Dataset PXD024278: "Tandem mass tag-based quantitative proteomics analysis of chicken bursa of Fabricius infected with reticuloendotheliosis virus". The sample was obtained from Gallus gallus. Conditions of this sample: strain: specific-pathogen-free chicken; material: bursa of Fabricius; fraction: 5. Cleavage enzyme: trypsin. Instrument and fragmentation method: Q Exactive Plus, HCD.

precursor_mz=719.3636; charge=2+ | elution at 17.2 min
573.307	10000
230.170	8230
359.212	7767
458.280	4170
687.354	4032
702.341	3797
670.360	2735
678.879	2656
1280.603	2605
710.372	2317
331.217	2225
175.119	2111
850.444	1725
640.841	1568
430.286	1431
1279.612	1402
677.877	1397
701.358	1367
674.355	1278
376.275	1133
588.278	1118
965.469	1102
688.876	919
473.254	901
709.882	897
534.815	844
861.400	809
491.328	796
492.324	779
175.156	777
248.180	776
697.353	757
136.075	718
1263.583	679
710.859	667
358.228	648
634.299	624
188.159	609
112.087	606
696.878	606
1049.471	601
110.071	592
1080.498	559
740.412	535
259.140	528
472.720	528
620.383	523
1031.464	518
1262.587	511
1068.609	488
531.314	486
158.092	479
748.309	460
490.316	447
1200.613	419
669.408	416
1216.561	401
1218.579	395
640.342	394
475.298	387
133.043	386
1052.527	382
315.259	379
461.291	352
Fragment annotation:
whole tag	230.170
y1	175.119
y7	850.444
b3	588.278
y8	965.469
b2	473.254
b5	861.400
b1	358.228
immonium R-NH3	112.087
b7	1049.471
y9	1080.498
y2-NH3	259.140
b7-H2O	1031.464
y1-NH3	158.092
b4	748.309
immonium C(cam)	133.043
Rank 1: (+229.16)-QDDC(+57.02)LTSLTR
Estimated probability: 99%
Mods: a TMT 6/10/11-plex tag on the N-terminus and carbamidomethylation on C4; Chemical formula: C55[13C]4H101N16[15N]O22S; Calculated mass: 1436.7132 Da; Precursor error: -0.4 ppm; Protein: E3 ubiquitin-protein ligase (UBR2, A0A8V0Z730); Position in protein: 1391-1400; Protein's organism: Gallus gallus; Measured neutral mass: 1436.713 Da